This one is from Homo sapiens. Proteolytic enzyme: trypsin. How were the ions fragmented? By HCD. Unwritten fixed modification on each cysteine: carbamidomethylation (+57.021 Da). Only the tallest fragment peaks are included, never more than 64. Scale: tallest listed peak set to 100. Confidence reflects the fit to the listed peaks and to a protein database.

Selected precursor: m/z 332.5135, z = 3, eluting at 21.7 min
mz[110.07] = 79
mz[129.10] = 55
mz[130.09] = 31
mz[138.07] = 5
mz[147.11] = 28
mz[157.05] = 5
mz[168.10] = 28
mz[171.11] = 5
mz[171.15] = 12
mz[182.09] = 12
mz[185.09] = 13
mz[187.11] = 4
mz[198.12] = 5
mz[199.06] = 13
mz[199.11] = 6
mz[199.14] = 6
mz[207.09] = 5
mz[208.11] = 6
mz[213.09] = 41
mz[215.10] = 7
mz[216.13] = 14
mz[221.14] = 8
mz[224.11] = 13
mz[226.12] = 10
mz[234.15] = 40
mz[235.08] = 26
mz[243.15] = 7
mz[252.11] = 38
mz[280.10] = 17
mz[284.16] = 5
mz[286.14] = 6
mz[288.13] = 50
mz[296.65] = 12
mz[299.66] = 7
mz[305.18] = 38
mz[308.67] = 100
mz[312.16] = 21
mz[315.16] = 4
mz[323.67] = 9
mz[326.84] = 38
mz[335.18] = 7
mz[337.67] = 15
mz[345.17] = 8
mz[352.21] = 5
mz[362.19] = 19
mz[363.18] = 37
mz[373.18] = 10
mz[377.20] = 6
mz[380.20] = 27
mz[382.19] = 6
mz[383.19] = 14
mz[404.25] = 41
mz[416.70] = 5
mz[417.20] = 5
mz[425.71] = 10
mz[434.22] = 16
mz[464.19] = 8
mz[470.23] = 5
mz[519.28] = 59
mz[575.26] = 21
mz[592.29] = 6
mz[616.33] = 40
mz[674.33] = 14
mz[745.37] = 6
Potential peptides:
- KNHPDVASK (0.99)
PTMs: none; Monoisotopic mass: 994.5196 Da; Precursor error: -0.9 ppm; Cleavages seen: 8 of 8; Protein match: Gametocyte-specific factor 1 (GTSF1, Q8WW33); Order not fixed by the main ion series: none
Annotation:
147.11: y1
234.15: y2
305.18: y3
404.25: y4
519.28: y5
616.33: y6
308.67: y6^2+
377.20: y7^2+
434.22: y8^2+
243.15: b2
380.20: b3
592.29: b5
296.65: b5^2+
129.10: y1-H2O
130.09: y1-NH3
216.13: y2-H2O
299.66: y6-H2O^2+
425.71: y8-NH3^2+
226.12: b2-NH3
362.19: b3-H2O
363.18: b3-NH3
182.09: b3-NH3^2+
575.26: b5-NH3
288.13: b5-NH3^2+
674.33: b6-NH3
337.67: b6-NH3^2+
745.37: b7-NH3
373.18: b7-NH3^2+
416.70: b8-NH3^2+
352.21: a3
326.84: prec-NH3^3+
171.11: internal VA
185.09: internal PD-CO
187.11: internal DV-CO
213.09: internal PD
215.10: internal DV
224.11: internal NH-CO
252.11: internal NH
286.14: internal DVA
312.16: internal PDV
383.19: internal PDVA
464.19: internal NHPD
470.23: internal PDVAS
110.07: imm. H